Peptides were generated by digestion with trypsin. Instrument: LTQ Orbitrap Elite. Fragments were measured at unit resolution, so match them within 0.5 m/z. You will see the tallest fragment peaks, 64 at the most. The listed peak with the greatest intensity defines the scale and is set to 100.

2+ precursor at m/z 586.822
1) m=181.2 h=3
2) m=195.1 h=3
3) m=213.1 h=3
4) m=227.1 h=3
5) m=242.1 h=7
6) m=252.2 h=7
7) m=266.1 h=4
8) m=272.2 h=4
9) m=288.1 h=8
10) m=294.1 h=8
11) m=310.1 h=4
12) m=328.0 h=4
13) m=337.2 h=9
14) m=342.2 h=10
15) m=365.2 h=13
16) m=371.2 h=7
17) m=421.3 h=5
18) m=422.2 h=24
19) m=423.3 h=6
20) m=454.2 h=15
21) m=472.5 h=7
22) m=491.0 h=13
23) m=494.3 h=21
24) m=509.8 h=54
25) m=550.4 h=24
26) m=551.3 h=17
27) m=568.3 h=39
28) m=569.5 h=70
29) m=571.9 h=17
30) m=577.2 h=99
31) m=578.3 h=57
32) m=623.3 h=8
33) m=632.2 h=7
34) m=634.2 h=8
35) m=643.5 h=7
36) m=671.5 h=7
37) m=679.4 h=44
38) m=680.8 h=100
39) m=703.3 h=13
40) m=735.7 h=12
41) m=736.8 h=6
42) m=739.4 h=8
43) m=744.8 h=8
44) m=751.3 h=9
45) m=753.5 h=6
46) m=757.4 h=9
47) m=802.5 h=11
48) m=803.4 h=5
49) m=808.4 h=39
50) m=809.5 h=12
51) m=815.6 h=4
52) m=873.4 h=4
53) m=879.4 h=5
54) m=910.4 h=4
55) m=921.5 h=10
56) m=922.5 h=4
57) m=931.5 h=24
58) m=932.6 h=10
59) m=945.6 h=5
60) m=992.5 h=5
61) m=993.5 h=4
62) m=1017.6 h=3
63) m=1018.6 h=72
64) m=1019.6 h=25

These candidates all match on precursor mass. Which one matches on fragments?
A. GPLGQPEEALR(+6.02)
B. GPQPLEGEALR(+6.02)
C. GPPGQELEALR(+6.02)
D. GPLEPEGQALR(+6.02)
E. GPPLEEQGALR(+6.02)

Answer: E

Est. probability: 0.99
Fragment annotation:
mz,ion
181.2,y1
294.1,y2
422.2,y4
550.4,y5
679.4,y6
808.4,y7
921.5,y8
1018.6,y9
509.8,y9(2+)
252.2,b3
494.3,b5
623.3,b6
751.3,b7
879.4,b9
992.5,b10
337.2,a4
365.2,b4 or y3
423.3,y4 isotope
809.5,y7 isotope
922.5,y8 isotope
993.5,b10 isotope
1019.6,y9 isotope